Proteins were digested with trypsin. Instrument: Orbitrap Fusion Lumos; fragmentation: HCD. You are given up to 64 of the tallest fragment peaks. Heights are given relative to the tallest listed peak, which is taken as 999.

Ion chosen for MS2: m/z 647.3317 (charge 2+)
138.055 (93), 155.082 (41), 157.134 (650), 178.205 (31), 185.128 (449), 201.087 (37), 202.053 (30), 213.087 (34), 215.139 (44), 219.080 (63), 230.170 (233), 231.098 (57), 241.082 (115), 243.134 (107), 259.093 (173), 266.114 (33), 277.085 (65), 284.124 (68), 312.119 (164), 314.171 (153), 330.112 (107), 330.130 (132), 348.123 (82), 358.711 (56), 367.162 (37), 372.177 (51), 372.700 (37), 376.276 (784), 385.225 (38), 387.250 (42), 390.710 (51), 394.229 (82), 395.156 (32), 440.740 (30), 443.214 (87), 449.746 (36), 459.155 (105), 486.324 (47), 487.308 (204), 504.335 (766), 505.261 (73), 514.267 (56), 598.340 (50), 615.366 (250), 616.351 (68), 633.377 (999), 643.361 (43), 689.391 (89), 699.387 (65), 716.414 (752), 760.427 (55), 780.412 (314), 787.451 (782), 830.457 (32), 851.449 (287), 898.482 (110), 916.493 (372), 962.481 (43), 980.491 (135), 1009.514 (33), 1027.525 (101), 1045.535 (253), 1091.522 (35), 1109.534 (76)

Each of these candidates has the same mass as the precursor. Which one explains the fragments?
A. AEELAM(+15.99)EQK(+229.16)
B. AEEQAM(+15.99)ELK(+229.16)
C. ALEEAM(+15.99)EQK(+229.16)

Answer: C
Matched b and y ions by option: 9 for A, 3 for B and 11 for C.

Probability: 0.99
Annotated peaks: {"a2": 157.134, "b2": 185.128, "int. EA": 201.087, "int. LE-CO": 215.139, "int. AM(+15.99)": 219.080, "whole tag": 230.170, "int. EE-CO": 231.098, "int. EE-H2O": 241.082, "int. LE": 243.134, "int. EE": 259.093, "int. M(+15.99)E": 277.085, "int. EEA-H2O": 312.119, "b3": 314.171, "int. EAM(+15.99)-H2O": 330.112, "int. EEA": 330.130, "int. EAM(+15.99)": 348.123, "y4-CH4SO^2+": 358.711, "int. LEE": 372.177, "y1": 376.276, "y4^2+": 390.710, "b4": 443.214, "y2-H2O": 486.324, "y2-NH3": 487.308, "y2": 504.335, "y3-H2O": 615.366, "y3-NH3": 616.351, "y3": 633.377, "y4-CH4SO": 716.414, "y4": 780.412, "y5-CH4SO": 787.451, "y5": 851.449, "y6-CH4SO": 916.493, "y6-H2O": 962.481, "y6": 980.491, "y7-CH4SO": 1045.535, "y7-H2O": 1091.522, "y7": 1109.534}